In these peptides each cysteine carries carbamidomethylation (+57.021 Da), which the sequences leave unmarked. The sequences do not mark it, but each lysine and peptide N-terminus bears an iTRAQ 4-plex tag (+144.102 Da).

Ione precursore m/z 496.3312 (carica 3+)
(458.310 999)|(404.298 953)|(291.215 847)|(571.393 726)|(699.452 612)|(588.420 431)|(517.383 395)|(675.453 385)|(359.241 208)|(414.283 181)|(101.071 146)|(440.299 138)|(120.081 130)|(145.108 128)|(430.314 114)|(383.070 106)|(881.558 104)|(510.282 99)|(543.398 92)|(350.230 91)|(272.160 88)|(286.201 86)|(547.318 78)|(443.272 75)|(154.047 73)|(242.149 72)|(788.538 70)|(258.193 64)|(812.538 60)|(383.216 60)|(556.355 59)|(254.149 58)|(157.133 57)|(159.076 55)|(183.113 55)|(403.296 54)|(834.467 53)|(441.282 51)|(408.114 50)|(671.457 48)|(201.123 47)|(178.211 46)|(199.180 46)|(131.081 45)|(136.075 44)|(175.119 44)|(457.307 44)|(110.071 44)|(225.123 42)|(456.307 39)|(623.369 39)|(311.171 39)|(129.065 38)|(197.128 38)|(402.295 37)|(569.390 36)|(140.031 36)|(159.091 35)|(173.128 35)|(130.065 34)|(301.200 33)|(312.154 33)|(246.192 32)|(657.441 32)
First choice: ITVLQLSALLK, 99%
Modifications: only the fixed ones
Formula: C64[13C]6H127N15[15N]2O17
Calculated mass: 1485.9738 Da
Matched intensity: 78%
Protein: E3 ubiquitin-protein ligase UBR4 (Ubr4, A2AN08)
Taxon: Mus musculus
Residues whose order the peaks leave open: none
Peak labels: y1 at 291.22, y2 at 404.30, y3 at 517.38, y4 at 588.42, y5 at 675.45, y6 at 788.54, b1 at 258.19, b2 at 359.24, b3 at 458.31, b4 at 571.39, b5 at 699.45, b6 at 812.54, y4-NH3++ at 286.20, y5-H2O at 657.44, b3-H2O at 440.30, b7-H2O at 881.56, a3 at 430.31, a4 at 543.40, a5 at 671.46, internal SA-CO at 131.08, internal SA at 159.08, internal TV-CO at 173.13, internal TV-H2O at 183.11, internal TV at 201.12, internal LQ at 242.15, internal LSA-H2O at 254.15, internal LSA at 272.16, Q immonium at 101.07, tag ion at 145.11

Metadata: Source species: Mus musculus. Recorded for this sample: material: sperm; itraq mix: Cmtm4 knockout and wild type. Proteolytic enzyme: trypsin. Acquisition instrument: Q Exactive.